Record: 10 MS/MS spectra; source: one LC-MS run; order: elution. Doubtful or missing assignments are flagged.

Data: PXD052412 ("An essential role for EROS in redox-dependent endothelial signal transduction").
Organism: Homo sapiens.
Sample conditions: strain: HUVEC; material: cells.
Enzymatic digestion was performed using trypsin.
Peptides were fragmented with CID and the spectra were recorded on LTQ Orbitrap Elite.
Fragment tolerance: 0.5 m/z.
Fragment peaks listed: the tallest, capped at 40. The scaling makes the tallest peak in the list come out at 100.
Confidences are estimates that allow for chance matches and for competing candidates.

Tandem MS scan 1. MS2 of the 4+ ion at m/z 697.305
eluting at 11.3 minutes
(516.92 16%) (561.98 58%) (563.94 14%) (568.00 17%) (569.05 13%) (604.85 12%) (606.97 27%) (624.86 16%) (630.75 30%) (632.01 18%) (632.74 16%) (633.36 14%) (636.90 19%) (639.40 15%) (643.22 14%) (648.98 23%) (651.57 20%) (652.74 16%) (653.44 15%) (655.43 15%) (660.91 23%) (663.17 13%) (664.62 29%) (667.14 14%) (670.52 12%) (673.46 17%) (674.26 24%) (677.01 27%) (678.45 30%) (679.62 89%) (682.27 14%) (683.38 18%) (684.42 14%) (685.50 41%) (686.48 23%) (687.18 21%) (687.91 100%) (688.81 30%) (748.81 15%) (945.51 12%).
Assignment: GSLDSDNDDEKDHQHSLNATHHADK (60%)
Peak labels:
m/z 679.62: y12++

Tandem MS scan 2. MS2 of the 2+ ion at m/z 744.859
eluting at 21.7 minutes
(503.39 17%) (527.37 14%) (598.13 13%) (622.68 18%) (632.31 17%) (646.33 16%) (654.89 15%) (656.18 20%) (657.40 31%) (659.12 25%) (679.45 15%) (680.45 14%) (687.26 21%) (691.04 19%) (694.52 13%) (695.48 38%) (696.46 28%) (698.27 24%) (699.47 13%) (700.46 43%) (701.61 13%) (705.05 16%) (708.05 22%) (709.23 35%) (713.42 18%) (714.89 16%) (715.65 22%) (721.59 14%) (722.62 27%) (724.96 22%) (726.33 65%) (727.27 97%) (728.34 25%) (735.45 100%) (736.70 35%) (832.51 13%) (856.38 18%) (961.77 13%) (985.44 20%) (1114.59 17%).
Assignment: RQLEEAEEEAQR at M+1 (85%)
Calculated mass: 1486.7012 Da
Peak labels:
m/z 503.39: y4
m/z 527.37: b4
m/z 632.31: y5
m/z 656.18: b5
m/z 657.40: b11++ or y11-H2O++
m/z 727.27: b6
m/z 728.34: b6 M+1
m/z 735.45: precursor-H2O++
m/z 832.51: y7
m/z 856.38: b7
m/z 985.44: b8
m/z 1114.59: b9

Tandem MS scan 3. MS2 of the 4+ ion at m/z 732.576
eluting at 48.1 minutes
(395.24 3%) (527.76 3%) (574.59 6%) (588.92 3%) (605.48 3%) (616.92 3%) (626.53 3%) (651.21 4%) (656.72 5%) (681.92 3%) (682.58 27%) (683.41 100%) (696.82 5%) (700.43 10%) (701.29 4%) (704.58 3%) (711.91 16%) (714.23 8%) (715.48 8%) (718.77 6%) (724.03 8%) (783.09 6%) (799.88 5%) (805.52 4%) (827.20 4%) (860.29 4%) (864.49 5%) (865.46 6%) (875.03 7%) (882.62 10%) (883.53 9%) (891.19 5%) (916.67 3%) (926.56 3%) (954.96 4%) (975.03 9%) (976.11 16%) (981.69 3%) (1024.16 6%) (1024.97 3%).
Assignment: EQSHAEISPPAESGQAVEECKEEGEEK (90%)
Species: Homo sapiens
Peak labels:
m/z 682.58: b13++
m/z 711.91: y20+++
m/z 783.09: y14++
m/z 865.46: b8-NH3
m/z 882.62: b8 or y16-NH3++
m/z 926.56: y17++
m/z 975.03: y18++

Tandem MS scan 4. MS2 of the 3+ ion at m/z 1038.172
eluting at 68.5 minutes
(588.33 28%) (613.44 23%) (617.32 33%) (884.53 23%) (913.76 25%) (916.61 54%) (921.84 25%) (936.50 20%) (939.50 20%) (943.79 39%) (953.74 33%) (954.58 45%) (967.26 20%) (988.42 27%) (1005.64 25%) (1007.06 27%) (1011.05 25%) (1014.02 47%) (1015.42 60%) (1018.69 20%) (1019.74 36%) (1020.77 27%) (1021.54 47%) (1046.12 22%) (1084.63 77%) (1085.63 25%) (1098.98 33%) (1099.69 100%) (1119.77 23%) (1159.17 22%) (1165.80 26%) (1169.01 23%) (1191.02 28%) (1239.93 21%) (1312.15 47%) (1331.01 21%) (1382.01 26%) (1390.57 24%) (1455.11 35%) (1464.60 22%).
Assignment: VAGYVPETVPEETGPEAGSSAPGIGGAAEEVGK (60%)
Peak labels:
m/z 916.61: b9
m/z 921.84: y21++
m/z 1015.42: b21++
m/z 1084.63: y12
m/z 1085.63: y12 M+1
m/z 1098.98: y24++
m/z 1312.15: y28++
m/z 1455.11: b31++

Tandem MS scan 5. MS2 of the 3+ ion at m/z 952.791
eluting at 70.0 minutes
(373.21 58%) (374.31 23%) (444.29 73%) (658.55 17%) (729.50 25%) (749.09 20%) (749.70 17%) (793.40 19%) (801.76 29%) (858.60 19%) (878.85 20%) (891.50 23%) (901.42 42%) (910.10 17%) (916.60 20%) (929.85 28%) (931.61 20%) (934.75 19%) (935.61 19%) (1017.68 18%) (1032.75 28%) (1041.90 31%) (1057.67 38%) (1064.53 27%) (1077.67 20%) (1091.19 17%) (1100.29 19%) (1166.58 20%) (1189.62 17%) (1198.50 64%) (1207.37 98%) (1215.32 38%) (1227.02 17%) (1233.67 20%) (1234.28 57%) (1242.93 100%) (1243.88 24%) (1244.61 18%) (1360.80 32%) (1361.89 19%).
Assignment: ELDDDERDVDASPTAGLQEAATLAPTR (90%)
Calculated mass: 2855.3421 Da; Species: Homo sapiens
Peak labels:
m/z 373.21: y3
m/z 444.29: y4
m/z 658.55: y6
m/z 729.50: y7 or b13++
m/z 749.09: y15++
m/z 891.50: b17-H2O++
m/z 910.10: y26+++
m/z 1057.67: y10
m/z 1064.53: b20++
m/z 1091.19: b21-H2O++
m/z 1100.29: b21++
m/z 1207.37: b23++
m/z 1233.67: b24-H2O++
m/z 1242.93: b24++
m/z 1360.80: b12
m/z 1361.89: b12 M+1

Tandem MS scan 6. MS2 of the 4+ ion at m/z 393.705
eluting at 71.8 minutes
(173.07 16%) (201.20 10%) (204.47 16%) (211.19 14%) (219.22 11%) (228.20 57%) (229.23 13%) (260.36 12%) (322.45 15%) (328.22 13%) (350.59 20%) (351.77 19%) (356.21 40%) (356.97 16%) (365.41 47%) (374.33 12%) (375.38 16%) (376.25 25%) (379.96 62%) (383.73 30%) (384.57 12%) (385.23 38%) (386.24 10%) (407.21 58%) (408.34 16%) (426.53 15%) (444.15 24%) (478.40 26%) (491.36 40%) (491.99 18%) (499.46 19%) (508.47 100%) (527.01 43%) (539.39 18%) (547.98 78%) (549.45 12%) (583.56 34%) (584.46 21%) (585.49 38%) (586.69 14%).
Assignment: QRAVTGSGSHLCDLK (90%)
Species: Homo sapiens
Peak labels:
m/z 228.20: b4++
m/z 260.36: y2
m/z 328.22: b10+++ or a3
m/z 356.21: b3
m/z 375.38: y3
m/z 478.40: y4
m/z 491.36: b10++
m/z 547.98: b11++

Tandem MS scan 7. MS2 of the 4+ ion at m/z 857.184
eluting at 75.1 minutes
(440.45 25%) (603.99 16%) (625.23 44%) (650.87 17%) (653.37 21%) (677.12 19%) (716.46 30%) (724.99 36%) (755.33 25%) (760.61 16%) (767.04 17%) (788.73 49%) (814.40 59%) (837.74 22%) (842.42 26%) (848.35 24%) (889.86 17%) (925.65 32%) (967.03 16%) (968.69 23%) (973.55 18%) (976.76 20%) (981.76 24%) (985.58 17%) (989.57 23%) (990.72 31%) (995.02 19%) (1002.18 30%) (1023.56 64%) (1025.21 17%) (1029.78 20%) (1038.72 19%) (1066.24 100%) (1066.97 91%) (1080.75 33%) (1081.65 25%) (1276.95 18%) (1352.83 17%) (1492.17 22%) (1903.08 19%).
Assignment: LSETVEETEGNSFKLEGRVAGSQPITVAWYK (90%)
Calculated mass: 3424.7151 Da; Species: Homo sapiens
Peak labels:
m/z 625.23: y11++
m/z 788.73: y14++
m/z 925.65: b17++
m/z 995.02: b18-H2O++
m/z 1002.18: y18++

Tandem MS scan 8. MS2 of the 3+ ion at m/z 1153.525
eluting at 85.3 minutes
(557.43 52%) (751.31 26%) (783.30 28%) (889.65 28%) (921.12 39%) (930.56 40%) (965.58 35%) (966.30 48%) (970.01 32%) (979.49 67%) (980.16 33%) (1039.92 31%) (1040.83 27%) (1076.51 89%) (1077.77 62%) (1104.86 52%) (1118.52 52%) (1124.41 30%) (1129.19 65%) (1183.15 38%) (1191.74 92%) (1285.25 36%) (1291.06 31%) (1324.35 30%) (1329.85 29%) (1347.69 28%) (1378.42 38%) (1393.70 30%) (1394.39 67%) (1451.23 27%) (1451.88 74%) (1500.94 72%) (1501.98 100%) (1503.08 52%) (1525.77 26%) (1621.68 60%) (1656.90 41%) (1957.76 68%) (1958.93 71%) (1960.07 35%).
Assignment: KFCAGGSYVGEDCPQWMVPITISTSEDPNQAK (90%)
Species: Homo sapiens
Peak labels:
m/z 557.43: y5
m/z 751.31: y14++
m/z 783.30: y7-H2O
m/z 930.56: b17++
m/z 980.16: b18++
m/z 1076.51: y10
m/z 1183.15: b22-H2O++
m/z 1329.85: b25++
m/z 1394.39: b26++
m/z 1451.88: b27++
m/z 1500.94: y14
m/z 1525.77: b15-NH3
m/z 1621.68: b30++
m/z 1656.90: b31++

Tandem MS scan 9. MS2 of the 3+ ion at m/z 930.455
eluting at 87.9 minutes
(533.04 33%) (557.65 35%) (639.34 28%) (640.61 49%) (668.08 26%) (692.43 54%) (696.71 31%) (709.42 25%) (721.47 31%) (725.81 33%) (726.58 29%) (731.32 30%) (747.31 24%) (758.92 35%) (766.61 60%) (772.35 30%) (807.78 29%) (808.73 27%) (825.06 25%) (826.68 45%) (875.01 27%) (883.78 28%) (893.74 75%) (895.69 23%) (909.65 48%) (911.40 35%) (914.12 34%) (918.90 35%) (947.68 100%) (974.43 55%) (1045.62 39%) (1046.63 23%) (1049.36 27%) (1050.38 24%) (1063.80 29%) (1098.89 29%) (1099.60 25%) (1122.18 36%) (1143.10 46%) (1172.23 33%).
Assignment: VGEAGLLSVDCSEAGPGALGLEAVSDSGTK (60%)
Peak labels:
m/z 640.61: b7
m/z 772.35: b17++
m/z 807.78: b18++
m/z 826.68: b9
m/z 883.78: b20-H2O++
m/z 893.74: y9
m/z 1049.36: b23++
m/z 1063.80: y11
m/z 1098.89: b24++

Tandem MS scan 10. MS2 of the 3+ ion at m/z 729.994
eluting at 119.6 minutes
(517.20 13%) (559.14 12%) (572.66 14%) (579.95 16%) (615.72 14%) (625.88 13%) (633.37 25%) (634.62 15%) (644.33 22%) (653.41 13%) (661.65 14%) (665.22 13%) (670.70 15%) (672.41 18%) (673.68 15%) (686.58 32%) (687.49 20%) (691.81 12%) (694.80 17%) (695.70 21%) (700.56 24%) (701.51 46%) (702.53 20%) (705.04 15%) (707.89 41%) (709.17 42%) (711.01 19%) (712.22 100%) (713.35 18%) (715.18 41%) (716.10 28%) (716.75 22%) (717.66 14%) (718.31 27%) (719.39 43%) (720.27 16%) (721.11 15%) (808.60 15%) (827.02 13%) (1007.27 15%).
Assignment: AAEEARESEAPGGGCSSGGAAPAR (90%)
Species: Homo sapiens
Peak labels:
m/z 686.58: y8